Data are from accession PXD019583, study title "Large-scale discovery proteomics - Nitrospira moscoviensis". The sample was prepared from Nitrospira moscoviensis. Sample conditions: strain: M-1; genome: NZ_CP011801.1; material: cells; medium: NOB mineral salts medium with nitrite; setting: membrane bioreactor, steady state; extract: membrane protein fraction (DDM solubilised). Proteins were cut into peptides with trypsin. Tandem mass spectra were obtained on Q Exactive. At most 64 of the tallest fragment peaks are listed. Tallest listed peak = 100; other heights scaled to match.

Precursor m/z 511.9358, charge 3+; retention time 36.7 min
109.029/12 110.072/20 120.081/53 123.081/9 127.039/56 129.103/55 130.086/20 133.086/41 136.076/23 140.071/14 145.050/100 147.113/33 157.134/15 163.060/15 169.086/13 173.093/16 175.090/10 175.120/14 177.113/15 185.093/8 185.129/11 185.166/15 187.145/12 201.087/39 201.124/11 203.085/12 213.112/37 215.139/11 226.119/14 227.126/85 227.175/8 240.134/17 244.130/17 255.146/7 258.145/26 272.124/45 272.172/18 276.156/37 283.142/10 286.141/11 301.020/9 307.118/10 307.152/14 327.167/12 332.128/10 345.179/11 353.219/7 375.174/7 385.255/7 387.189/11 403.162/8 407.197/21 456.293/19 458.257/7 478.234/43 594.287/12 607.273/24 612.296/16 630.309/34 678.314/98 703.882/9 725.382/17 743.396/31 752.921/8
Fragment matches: 147.113: y1 +K, 276.156: y2 +E, 407.197: y3 +M, 478.234: y4 +A, 607.273: y5 +E, 678.314: y6 +A, 244.130: b2 +DK, 345.179: b3 +T, 173.093: b3²⁺, 258.145: b5²⁺ +IG, 630.309: b6 +D, 743.396: b7 +L, 129.103: y1-H2O, 130.086: y1-NH3, 226.119: b2-H2O, 327.167: b3-H2O, 612.296: b6-H2O, 725.382: b7-H2O, 272.124: int AEA, 286.141: int IGD, 332.128: int EAM, 387.189: int TIGD
Call: DKTIGDLIAEAMEK
Reliability: 99%
Lower-ranked matches: n/a
Modified residues: none; Formula: C65H112N16O24S; Share of listed intensity explained: 42%; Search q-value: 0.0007; Protein: Chaperonin GroEL (groEL, A0A0K2G9S5); Position in protein: 154-167; Species: Nitrospira moscoviensis; Peptide ends: one end was not made by the enzyme; Stretches of unproven order: D1-K2, I4-G5